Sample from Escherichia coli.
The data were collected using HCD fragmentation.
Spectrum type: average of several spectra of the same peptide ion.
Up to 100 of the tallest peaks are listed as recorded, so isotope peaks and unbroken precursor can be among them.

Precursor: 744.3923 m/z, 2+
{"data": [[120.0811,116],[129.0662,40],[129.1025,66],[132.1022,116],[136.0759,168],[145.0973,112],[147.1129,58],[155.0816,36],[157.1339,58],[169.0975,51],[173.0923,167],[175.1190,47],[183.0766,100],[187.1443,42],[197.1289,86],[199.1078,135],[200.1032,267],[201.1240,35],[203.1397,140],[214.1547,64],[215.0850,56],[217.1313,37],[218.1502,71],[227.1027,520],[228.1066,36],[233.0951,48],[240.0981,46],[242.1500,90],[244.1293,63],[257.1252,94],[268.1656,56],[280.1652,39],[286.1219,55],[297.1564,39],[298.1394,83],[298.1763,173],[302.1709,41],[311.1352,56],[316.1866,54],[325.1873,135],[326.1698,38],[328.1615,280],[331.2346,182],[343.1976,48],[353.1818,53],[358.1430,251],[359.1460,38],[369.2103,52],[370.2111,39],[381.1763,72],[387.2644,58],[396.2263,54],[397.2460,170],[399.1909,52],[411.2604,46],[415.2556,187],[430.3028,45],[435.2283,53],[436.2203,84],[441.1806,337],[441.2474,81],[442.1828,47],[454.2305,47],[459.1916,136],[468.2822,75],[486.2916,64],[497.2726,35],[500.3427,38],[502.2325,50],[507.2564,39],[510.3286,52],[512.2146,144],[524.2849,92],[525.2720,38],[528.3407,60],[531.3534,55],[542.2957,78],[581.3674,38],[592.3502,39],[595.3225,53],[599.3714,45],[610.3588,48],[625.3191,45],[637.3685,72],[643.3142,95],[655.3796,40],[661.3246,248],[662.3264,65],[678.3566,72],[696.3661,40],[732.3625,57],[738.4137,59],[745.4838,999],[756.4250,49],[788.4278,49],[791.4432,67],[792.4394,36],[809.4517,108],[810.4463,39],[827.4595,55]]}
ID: AQQLTLTAPEMTAL
Confidence: high, 99%
Molecular formula: C64H110N16O22S; Protein match: Catalase-peroxidase (katG, P13029); Protein's organism: Escherichia coli; Residues the ladder does not order: A1-Q2, P9-E10, M11-T12
Ions assigned: y1 = 132.1022; y2 = 203.1397; y4 = 435.2283; y6 = 661.3246; y7 = 732.3625; b2 = 200.1032; b3 = 328.1615; b4 = 441.2474; b5 = 542.2957; b6 = 655.3796; b7 = 756.4250; b8 = 827.4595; y6-H2O = 643.3142; b2-NH3 = 183.0766; b3-NH3 = 311.1352; b5-H2O = 524.2849; b5-NH3 = 525.2720; b6-H2O = 637.3685; b7-H2O = 738.4137; b8-H2O = 809.4517; internal-APE = 298.1394; internal-TLT-H2O = 298.1763; internal-TLT = 316.1866; internal-QLT-H2O = 325.1873; internal-QLT = 343.1976; internal-PEM = 358.1430; internal-QQL = 370.2111; internal-TAPE = 399.1909; internal-PEMT = 459.1916; internal-PEM isotope = 359.1460; y6 isotope = 662.3264; b8-H2O isotope = 810.4463